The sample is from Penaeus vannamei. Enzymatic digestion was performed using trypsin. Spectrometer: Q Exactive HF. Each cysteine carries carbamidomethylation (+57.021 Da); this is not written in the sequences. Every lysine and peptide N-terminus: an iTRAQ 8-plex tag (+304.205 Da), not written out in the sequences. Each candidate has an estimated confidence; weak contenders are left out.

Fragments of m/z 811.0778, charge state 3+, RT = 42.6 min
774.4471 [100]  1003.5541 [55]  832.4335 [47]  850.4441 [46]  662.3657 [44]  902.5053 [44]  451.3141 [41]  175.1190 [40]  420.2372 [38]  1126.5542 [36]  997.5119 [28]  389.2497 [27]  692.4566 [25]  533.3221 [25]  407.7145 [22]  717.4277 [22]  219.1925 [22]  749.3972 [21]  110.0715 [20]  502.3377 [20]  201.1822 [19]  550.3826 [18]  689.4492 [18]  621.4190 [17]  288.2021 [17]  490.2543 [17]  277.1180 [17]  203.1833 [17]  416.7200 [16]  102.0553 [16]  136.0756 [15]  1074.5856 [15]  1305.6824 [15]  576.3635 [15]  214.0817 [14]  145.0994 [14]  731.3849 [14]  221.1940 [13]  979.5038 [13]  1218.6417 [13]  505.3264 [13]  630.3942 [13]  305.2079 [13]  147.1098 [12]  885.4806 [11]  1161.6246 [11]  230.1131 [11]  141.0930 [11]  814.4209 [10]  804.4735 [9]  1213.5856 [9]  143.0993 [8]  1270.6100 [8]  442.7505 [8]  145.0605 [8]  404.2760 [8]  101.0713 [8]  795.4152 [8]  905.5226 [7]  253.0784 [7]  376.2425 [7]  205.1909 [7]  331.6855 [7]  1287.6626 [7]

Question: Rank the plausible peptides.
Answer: {"DLESTFESGSATQGSQLTIR": "99%"}

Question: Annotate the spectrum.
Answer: 175.1190 (y(1) +R), 288.2021 (y(2) +I), 389.2497 (y(3) +T), 502.3377 (y(4) +L), 630.3942 (y(5) +Q), 717.4277 (y(6) +S), 774.4471 (y(7) +G), 902.5053 (y(8) +Q), 1003.5541 (y(9) +T), 1074.5856 (y(10) +A), 1161.6246 (y(11) +S), 1218.6417 (y(12) +G), 1305.6824 (y(13) +S), 420.2372 (b(1) +D), 533.3221 (b(2) +L), 662.3657 (b(3) +E), 749.3972 (b(4) +S), 850.4441 (b(5) +T), 997.5119 (b(6) +F), 1126.5542 (b(7) +E), 1213.5856 (b(8) +S), 1270.6100 (b(9) +G), 885.4806 (y(8)-NH3), 442.7505 (y(8)-H2O 2+), 1287.6626 (y(13)-H2O), 731.3849 (b(4)-H2O), 832.4335 (b(5)-H2O), 979.5038 (b(6)-H2O), 505.3264 (a(2)), 145.0605 (int. SG), 230.1131 (int. TQ), 277.1180 (int. FE), 101.0713 (imm(Q)), 102.0553 (imm(E))

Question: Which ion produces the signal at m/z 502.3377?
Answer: Peak m/z 502.3377 -> y(4): the last 4 residues (LTIR), charge 1+.

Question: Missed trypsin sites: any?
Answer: None.

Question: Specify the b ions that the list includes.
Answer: b1, b2, b3, b4, b5, b6, b7, b8 and b9.